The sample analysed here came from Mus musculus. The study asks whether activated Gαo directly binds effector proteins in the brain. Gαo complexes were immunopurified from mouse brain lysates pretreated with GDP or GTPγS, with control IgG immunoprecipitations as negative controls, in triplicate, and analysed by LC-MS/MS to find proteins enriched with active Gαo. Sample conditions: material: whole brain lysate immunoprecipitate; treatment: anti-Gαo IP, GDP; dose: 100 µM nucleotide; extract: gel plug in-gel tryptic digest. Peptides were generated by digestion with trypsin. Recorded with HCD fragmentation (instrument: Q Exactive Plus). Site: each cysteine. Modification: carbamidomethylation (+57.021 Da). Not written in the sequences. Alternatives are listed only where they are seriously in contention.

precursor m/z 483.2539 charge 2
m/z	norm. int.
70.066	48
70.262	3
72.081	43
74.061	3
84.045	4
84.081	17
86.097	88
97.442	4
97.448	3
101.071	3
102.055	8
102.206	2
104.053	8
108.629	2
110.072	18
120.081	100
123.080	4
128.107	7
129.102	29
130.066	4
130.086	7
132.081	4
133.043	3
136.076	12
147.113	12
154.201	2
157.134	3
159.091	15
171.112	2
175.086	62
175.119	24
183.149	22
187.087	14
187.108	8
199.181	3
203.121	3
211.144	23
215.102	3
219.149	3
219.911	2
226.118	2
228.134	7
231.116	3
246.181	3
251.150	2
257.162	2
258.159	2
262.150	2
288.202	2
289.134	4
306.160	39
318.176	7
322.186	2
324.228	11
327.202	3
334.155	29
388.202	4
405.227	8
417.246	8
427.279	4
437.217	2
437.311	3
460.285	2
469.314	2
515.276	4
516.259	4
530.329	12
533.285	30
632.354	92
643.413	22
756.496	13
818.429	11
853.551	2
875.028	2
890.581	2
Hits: {"FWVQVMR": "99%"}
Elemental formula: C46H68N12O9S; Theoretical neutral mass: 964.4953 Da; Precursor mass error: -2.1 ppm; Intensity explained: 45%; Cleavages seen: 6 of 6; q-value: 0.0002; Protein: Protein spire homolog 1 (Spire1, Q52KF3); Protein's organism: Mus musculus; Residues whose order the peaks leave open: none
Peak assignments: 72.081 imm(V) | 84.045 imm(Q-NH3) | 101.071 imm(Q) | 104.053 imm(M) | 120.081 imm(F) | 159.091 imm(W) | 175.119 y1 | 203.121 VM-CO internal | 228.134 VQ internal | 231.116 VM internal | 289.134 y2-NH3 | 306.160 y2 | 327.202 VQV internal | 334.155 b2 | 388.202 y3-NH3 | 405.227 y3 | 515.276 y4-H2O | 516.259 y4-NH3 | 533.285 y4 | 632.354 y5 | 818.429 y6